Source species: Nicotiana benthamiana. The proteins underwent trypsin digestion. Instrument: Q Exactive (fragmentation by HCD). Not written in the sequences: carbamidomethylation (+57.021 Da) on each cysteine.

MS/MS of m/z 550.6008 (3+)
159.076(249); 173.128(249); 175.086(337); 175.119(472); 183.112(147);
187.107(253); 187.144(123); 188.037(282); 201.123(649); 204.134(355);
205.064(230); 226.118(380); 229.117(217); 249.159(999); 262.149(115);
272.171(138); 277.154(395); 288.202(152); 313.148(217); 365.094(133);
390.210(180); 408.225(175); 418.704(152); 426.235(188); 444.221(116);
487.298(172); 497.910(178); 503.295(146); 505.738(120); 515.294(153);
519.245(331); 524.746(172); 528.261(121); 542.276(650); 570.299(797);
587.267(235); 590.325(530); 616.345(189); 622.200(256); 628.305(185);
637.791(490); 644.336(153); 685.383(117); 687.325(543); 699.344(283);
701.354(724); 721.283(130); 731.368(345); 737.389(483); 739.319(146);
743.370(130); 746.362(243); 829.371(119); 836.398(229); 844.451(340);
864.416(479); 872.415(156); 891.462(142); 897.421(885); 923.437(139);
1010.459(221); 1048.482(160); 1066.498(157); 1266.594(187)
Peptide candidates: {"YLVTYSSHEPSNPR": 0.99}
Mods: none
Molecular formula: C73H108N20O24
Monoisotopic mass: 1648.7845 Da
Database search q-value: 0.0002
Neutral mass: 1648.781 Da
Order taken from the database: Y1-L2, P10-N12
Annotated peaks:
159.076(249) = ?; 173.128(249) = ?; 175.086(337) = ?; 175.119(472) = y1; 183.112(147) = ?;
187.107(253) = ?; 187.144(123) = ?; 188.037(282) = ?; 201.123(649) = ?; 204.134(355) = ?;
205.064(230) = ?; 226.118(380) = ?; 229.117(217) = ?; 249.159(999) = a2; 262.149(115) = ?;
272.171(138) = y2; 277.154(395) = b2; 288.202(152) = ?; 313.148(217) = ?; 365.094(133) = ?;
390.210(180) = ?; 408.225(175) = ?; 418.704(152) = y7²⁺; 426.235(188) = ?; 444.221(116) = ?;
487.298(172) = ?; 497.910(178) = ?; 503.295(146) = ?; 505.738(120) = y9²⁺; 515.294(153) = ?;
519.245(331) = ?; 524.746(172) = ?; 528.261(121) = ?; 542.276(650) = ?; 570.299(797) = y5;
587.267(235) = y10²⁺; 590.325(530) = ?; 616.345(189) = ?; 622.200(256) = ?; 628.305(185) = ?;
637.791(490) = y11²⁺; 644.336(153) = ?; 685.383(117) = ?; 687.325(543) = y12²⁺; 699.344(283) = y6;
701.354(724) = ?; 721.283(130) = ?; 731.368(345) = ?; 737.389(483) = ?; 739.319(146) = ?;
743.370(130) = ?; 746.362(243) = ?; 829.371(119) = ?; 836.398(229) = y7; 844.451(340) = ?;
864.416(479) = ?; 872.415(156) = ?; 891.462(142) = ?; 897.421(885) = ?; 923.437(139) = y8;
1010.459(221) = y9; 1048.482(160) = ?; 1066.498(157) = ?; 1266.594(187) = ?